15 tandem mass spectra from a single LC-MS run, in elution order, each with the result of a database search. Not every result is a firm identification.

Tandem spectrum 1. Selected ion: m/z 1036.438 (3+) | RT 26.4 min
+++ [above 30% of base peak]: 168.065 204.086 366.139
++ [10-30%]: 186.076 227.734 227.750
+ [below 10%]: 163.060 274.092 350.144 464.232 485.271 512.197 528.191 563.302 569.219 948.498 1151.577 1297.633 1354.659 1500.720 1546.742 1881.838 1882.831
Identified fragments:
168.065 → oxonium HexNAc-2H2O
186.076 → oxonium HexNAc-H2O
204.086 → oxonium HexNAc
366.139 → oxonium HexHexNAc
464.232 → y3
485.271 → b5
512.197 → oxonium HexHexNAcFuc
528.191 → oxonium Hex2HexNAc
563.302 → y4
948.498 → Y0
1151.577 → Y1
1297.633 → Y1+Fuc
1354.659 → Y2
1500.720 → Y2+Fuc
Top hit: NATVVWMK, glycosylated (about 2159 Da of glycan, composition uncertain)
Probability correct: 90%

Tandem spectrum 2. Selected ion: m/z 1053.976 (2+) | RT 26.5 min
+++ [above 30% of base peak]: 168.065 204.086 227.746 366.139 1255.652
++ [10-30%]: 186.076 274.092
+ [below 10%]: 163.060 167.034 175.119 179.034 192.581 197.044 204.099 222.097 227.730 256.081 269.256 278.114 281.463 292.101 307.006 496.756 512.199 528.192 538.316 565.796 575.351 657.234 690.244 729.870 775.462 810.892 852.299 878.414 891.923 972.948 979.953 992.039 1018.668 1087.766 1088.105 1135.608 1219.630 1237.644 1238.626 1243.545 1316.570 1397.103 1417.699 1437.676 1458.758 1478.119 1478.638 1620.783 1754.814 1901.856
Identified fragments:
168.065 → oxonium HexNAc-2H2O
175.119 → y1
186.076 → oxonium HexNAc-H2O
204.086 → oxonium HexNAc
278.114 → b2
366.139 → oxonium HexHexNAc
528.192 → oxonium Hex2HexNAc
575.351 → y5
729.870 → Y2²⁺
775.462 → y7
810.892 → Y3²⁺
891.923 → Y4²⁺
972.948 → Y5²⁺
1255.652 → Y1
1458.758 → Y2
1620.783 → Y3
Top hit: NYTVVLSTR plus an N-glycan near 1054 Da; its composition is open
Probability correct: 90%

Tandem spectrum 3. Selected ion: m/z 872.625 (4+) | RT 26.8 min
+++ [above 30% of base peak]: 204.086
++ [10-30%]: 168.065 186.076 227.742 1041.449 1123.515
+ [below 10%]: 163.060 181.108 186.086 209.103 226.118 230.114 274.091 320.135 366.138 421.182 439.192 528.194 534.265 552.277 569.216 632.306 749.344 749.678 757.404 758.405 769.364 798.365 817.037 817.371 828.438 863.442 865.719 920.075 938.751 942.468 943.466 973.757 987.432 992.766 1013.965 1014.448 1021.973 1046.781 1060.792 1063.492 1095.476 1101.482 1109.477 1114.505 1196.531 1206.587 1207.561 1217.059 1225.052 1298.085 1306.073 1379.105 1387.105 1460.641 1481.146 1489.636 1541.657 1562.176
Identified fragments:
168.065 → oxonium HexNAc-2H2O
181.108 → a2
186.076 → oxonium HexNAc-H2O
204.086 → oxonium HexNAc
209.103 → b2
226.118 → int(PQ)
320.135 → b3-H2O
366.138 → oxonium HexHexNAc
421.182 → b4-H2O
439.192 → b4
528.194 → oxonium Hex2HexNAc
534.265 → b5-H2O
552.277 → b5
632.306 → y5
749.344 → Y1³⁺
749.678 → Y1³⁺+i
769.364 → y6
817.037 → Y2³⁺
817.371 → Y2³⁺+i
865.719 → Y2+Fuc³⁺
942.468 → b8
1014.448 → y8
1021.973 → Y0²⁺
1101.482 → y9
1123.515 → Y1²⁺
1196.531 → Y1+Fuc²⁺
1225.052 → Y2²⁺
1298.085 → Y2+Fuc²⁺
1306.073 → Y3²⁺
1387.105 → Y4²⁺
Top hit: HAETIYN[+1444.5339]ISMNHPQEMK
Probability correct: 90%

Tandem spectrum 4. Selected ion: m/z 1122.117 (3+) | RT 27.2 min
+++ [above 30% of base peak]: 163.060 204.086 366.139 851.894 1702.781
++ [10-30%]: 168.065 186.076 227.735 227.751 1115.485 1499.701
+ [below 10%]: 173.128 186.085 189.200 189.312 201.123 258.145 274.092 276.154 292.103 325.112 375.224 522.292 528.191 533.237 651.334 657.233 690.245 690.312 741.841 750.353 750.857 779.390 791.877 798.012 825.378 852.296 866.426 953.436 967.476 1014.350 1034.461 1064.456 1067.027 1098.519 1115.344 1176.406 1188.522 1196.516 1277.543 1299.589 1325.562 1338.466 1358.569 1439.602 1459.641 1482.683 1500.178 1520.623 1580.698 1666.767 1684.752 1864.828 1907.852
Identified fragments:
168.065 → oxonium HexNAc-2H2O
173.128 → a2
186.076 → oxonium HexNAc-H2O
201.123 → b2
204.086 → oxonium HexNAc
258.145 → y2-H2O
276.154 → y2
366.139 → oxonium HexHexNAc
375.224 → y3
522.292 → y4
528.191 → oxonium Hex2HexNAc
533.237 → b5
651.334 → y5
750.353 → Y0²⁺
750.857 → Y0²⁺+i
779.390 → y6
798.012 → Y5³⁺
851.894 → Y1²⁺
866.426 → y7
953.436 → Y2²⁺
967.476 → y8
1034.461 → Y3²⁺
1098.519 → y9
1115.485 → Y4²⁺
1196.516 → Y5²⁺
1299.589 → y11
1499.701 → Y0
1702.781 → Y1
Top hit: SISNMTSQEFVEK with an N-glycan of about 1865 Da, composition not settled
Probability correct: 90%

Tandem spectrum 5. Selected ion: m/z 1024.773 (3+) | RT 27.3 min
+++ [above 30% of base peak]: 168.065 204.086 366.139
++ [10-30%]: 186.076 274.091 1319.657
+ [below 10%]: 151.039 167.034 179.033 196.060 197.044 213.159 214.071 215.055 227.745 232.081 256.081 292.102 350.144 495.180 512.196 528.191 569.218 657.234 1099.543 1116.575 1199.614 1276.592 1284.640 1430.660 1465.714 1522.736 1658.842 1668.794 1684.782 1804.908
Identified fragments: none
Top hit: unknown

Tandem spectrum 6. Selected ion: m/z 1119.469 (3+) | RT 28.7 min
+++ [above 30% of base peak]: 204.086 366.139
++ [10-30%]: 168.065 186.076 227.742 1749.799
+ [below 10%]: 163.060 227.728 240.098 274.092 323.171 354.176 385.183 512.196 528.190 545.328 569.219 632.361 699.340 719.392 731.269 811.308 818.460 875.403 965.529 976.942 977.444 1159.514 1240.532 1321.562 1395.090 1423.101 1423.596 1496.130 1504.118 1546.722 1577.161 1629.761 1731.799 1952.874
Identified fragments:
168.065 → oxonium HexNAc-2H2O
186.076 → oxonium HexNAc-H2O
204.086 → oxonium HexNAc
366.139 → oxonium HexHexNAc
512.196 → oxonium HexHexNAcFuc
528.190 → oxonium Hex2HexNAc
545.328 → y5
632.361 → y6
719.392 → y7
811.308 → b7-NH3
818.460 → y8
875.403 → Y1²⁺
965.529 → y9
976.942 → Y2²⁺
977.444 → Y2²⁺+i
1546.722 → Y0
1749.799 → Y1
1952.874 → Y2
Top hit: GN[+1809.6661]YSC[+57.0215]FVSSPSITK
Probability correct: 90%

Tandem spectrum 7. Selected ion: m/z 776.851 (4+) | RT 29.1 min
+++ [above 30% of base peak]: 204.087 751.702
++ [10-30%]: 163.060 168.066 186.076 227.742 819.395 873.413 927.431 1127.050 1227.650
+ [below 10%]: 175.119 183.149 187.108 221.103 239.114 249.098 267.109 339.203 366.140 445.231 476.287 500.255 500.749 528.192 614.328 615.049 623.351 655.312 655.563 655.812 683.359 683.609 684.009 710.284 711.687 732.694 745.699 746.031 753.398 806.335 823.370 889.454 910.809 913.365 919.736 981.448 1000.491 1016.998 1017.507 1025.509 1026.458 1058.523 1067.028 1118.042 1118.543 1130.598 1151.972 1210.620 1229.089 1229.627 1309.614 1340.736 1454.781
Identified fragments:
168.066 → oxonium HexNAc-2H2O
175.119 → y1
186.076 → oxonium HexNAc-H2O
204.087 → oxonium HexNAc
239.114 → a2
249.098 → b2-H2O
267.109 → b2
339.203 → int(PIQ)
366.140 → oxonium HexHexNAc
445.231 → y7²⁺
476.287 → y4
500.255 → y8-H2O²⁺
500.749 → y8-NH3²⁺
528.192 → oxonium Hex2HexNAc
614.328 → y10²⁺
623.351 → y5
655.312 → Y3⁴⁺
655.563 → Y3⁴⁺+i
655.812 → Y3⁴⁺+2i
684.009 → Y0³⁺
710.284 → b6
751.702 → Y1³⁺
819.395 → Y2³⁺
823.370 → b7
873.413 → Y3³⁺
889.454 → y7
927.431 → Y4³⁺
981.448 → Y5³⁺
1000.491 → y8-NH3
1017.507 → y8
1025.509 → Y0²⁺
1127.050 → Y1²⁺
1130.598 → y9
1210.620 → y10-NH3
1227.650 → y10
1309.614 → Y3²⁺
1340.736 → y11
1454.781 → y12
Top hit: HEN[+1054.3700]NTNLPIQHEFSLTR
Probability correct: 90%

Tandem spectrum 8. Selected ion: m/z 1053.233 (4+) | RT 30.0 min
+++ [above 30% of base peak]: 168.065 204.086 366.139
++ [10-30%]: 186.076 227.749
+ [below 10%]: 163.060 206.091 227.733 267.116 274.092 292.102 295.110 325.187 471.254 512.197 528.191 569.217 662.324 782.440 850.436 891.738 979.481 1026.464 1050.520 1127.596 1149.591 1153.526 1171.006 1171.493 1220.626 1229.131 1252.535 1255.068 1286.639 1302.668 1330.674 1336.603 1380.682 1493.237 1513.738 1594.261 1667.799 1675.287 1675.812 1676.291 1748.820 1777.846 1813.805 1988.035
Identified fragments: none
Top hit: unknown

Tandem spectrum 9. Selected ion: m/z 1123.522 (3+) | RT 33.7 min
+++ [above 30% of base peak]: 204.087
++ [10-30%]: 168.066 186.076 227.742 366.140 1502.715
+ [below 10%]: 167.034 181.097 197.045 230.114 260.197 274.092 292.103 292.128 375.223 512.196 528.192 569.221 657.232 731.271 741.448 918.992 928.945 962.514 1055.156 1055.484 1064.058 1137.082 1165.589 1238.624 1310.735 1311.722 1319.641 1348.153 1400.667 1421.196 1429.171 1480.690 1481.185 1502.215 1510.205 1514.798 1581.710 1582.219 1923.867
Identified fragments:
168.066 → oxonium HexNAc-2H2O
186.076 → oxonium HexNAc-H2O
204.087 → oxonium HexNAc
260.197 → y2
292.128 → b2
366.140 → oxonium HexHexNAc
375.223 → y3
512.196 → oxonium HexHexNAcFuc
528.192 → oxonium Hex2HexNAc
741.448 → y7
962.514 → Y0²⁺
1064.058 → Y1²⁺
1137.082 → Y1+Fuc²⁺
1165.589 → Y2²⁺
1238.624 → Y2+Fuc²⁺
1319.641 → b12-H2O
Top hit: YQPINSTHELGPLVDLK with an N-glycan of about 1445 Da, composition not settled
Probability correct: 90%

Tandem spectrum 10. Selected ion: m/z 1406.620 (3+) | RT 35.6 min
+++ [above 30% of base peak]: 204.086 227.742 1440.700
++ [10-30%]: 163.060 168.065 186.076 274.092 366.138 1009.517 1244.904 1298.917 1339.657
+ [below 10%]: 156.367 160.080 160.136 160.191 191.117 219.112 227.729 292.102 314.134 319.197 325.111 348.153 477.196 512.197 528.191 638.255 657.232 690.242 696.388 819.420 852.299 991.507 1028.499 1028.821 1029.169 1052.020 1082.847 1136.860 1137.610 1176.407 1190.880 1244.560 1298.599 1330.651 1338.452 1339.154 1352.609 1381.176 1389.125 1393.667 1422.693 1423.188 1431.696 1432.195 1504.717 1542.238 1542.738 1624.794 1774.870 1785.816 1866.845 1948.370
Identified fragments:
168.065 → oxonium HexNAc-2H2O
186.076 → oxonium HexNAc-H2O
191.117 → a2
204.086 → oxonium HexNAc
219.112 → b2
314.134 → int(PSE)
319.197 → y3
348.153 → b3
366.138 → oxonium HexHexNAc
477.196 → int(PSEY)
528.191 → oxonium Hex2HexNAc
696.388 → y6
991.507 → y9-H2O
1009.517 → y9
1028.499 → Y2³⁺
1052.020 → y19²⁺
1137.610 → y10
1339.154 → Y0²⁺
1339.657 → Y0²⁺+i
1440.700 → Y1²⁺
1542.238 → Y2²⁺
1542.738 → Y2²⁺+i
1774.870 → y15
Top hit: FAEINGSALC[+57.0215]SYNIKPSEYTLTAK, glycosylated (about 1541 Da of glycan, composition uncertain)
Probability correct: 90%

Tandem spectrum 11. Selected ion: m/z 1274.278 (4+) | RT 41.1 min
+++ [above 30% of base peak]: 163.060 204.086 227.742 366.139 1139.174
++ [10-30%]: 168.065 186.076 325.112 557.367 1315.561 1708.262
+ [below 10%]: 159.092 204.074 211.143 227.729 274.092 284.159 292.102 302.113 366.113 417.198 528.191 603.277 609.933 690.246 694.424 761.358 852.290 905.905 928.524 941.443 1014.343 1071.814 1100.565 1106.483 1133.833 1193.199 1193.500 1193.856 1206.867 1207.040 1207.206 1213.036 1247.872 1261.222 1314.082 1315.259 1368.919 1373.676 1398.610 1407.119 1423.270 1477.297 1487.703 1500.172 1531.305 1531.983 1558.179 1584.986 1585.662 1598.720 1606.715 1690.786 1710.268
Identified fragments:
159.092 → imm(W)
168.065 → oxonium HexNAc-2H2O
186.076 → oxonium HexNAc-H2O
204.086 → oxonium HexNAc
211.143 → int(PL)
274.092 → oxonium NeuAc-H2O
284.159 → b3-H2O
292.102 → oxonium NeuAc
302.113 → int(DW)
366.139 → oxonium HexHexNAc
417.198 → b4
528.191 → oxonium Hex2HexNAc
557.367 → y5
603.277 → b5
694.424 → y6
928.524 → y8
1100.565 → y10
1106.483 → b9
1139.174 → Y1³⁺
1206.867 → Y2³⁺
1207.206 → Y2³⁺+i
1368.919 → Y5³⁺
1373.676 → y13
1398.610 → y24²⁺
1487.703 → y14
1606.715 → Y0²⁺
1708.262 → Y1²⁺
Top hit: TSLDWWTTDTC[+57.0215]NMINGTDGDSFHPLISK with an N-glycan of about 1882 Da, composition not settled
Probability correct: 90%

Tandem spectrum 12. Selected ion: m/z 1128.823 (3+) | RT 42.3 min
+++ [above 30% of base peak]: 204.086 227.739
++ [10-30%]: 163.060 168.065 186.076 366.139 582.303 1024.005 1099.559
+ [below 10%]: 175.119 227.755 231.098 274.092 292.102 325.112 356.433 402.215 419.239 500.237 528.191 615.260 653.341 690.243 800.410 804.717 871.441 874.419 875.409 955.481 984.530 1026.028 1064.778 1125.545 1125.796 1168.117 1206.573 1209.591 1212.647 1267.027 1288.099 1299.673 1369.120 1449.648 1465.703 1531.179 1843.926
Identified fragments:
168.065 → oxonium HexNAc-2H2O
175.119 → y1
186.076 → oxonium HexNAc-H2O
204.086 → oxonium HexNAc
231.098 → b2
366.139 → oxonium HexHexNAc
402.215 → y3-NH3
419.239 → y3
528.191 → oxonium Hex2HexNAc
582.303 → y4
615.260 → b6-NH3
653.341 → y5
800.410 → y6
804.717 → Y3³⁺
871.441 → y7
955.481 → b9-H2O
984.530 → y8
1024.005 → Y1²⁺
1099.559 → y9
1125.545 → Y2²⁺
1206.573 → Y3²⁺
1212.647 → y10
1299.673 → y11
1843.926 → Y0
Top hit: TESNLSIDIAFAYPFR plus an N-glycan near 1541 Da; its composition is open
Probability correct: 90%

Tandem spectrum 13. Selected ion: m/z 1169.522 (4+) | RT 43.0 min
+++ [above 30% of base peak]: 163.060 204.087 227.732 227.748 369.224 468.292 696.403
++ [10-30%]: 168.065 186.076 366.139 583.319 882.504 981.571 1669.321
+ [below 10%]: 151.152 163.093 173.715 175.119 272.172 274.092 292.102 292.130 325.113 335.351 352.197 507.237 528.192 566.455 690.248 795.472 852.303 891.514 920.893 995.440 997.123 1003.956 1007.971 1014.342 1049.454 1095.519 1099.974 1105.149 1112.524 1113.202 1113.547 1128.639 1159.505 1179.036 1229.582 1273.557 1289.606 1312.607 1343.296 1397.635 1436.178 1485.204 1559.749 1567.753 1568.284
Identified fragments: none
Top hit: no peptide assigned

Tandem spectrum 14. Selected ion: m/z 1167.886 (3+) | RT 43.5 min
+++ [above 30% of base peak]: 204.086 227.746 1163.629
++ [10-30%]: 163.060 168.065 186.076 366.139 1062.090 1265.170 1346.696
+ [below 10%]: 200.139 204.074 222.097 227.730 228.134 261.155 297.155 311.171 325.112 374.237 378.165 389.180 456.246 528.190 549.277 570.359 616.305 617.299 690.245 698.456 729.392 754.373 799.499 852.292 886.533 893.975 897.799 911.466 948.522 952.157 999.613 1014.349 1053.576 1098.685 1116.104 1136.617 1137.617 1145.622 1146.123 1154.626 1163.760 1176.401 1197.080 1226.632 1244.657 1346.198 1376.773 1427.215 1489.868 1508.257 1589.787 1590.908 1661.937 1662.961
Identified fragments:
168.065 → oxonium HexNAc-2H2O
186.076 → oxonium HexNAc-H2O
200.139 → a2
204.086 → oxonium HexNAc
228.134 → b2
261.155 → y2
297.155 → b3-H2O
366.139 → oxonium HexHexNAc
374.237 → y3
378.165 → int(YDV)
528.190 → oxonium Hex2HexNAc
570.359 → y5
616.305 → b6-H2O
617.299 → b6-NH3
698.456 → y6
729.392 → b7-H2O
799.499 → y7
886.533 → y8
897.799 → Y3³⁺
948.522 → y17²⁺
999.613 → y9
1062.090 → Y0²⁺
1098.685 → y10
1163.629 → Y1²⁺
1265.170 → Y2²⁺
1346.198 → Y3²⁺
1346.696 → Y3²⁺+i
1376.773 → y12
1427.215 → Y4²⁺
1489.868 → y13
1508.257 → Y5²⁺
1590.908 → y14
1661.937 → y15
Top hit: N[+1378.4757]LSFATIYDVLSTKPVLNK
Probability correct: 90%

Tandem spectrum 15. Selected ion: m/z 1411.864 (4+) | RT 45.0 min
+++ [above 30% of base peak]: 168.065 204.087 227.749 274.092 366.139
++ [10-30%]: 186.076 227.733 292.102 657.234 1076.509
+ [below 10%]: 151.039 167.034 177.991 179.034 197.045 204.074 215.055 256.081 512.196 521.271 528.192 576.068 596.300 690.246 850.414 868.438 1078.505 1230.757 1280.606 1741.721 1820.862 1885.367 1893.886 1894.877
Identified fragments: none
Top hit: no reliable match

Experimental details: Protein digestion was performed with trypsin. Fragmentation: HCD.